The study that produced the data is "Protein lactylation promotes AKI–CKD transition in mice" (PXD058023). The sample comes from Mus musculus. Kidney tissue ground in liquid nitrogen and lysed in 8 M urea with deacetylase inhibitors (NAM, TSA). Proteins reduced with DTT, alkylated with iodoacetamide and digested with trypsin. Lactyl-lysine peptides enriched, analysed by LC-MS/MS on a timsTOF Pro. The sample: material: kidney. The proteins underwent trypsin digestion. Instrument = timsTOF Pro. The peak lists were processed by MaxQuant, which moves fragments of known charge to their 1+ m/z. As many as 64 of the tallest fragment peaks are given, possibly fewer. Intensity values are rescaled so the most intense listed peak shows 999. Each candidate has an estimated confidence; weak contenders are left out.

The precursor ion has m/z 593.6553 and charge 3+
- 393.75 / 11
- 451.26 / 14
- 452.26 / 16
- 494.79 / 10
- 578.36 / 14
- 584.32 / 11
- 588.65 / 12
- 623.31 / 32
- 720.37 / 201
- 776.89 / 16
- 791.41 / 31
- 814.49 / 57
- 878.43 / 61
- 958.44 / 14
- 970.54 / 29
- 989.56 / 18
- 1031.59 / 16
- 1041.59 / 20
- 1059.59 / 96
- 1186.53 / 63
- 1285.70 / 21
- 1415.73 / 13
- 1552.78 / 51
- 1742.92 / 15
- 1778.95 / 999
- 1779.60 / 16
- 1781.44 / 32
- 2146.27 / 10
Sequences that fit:
1) LLHK(hib)HVSSAPEFATR (highly likely, 90%)
Modified residues: hydroxyisobutyrylation on K4; Formula: C80H127N23O23; Share of listed intensity explained: 88%; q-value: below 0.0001; Taxon: Mus musculus; Precursor neutral mass: 1777.944 Da
Peak identities: 451.26 [b7^2], 494.79 [b8^2], 578.36 [b4], 623.31 [y5], 720.37 [y6], 776.89 [y13^2], 791.41 [y7], 814.49 [b6], 878.43 [y8], 970.54 [b8-H2O], 1031.59 [a9], 1041.59 [b9-H2O], 1059.59 [b9], 1285.70 [b11], 1415.73 [y12], 1552.78 [y13], 1778.95 [precursor]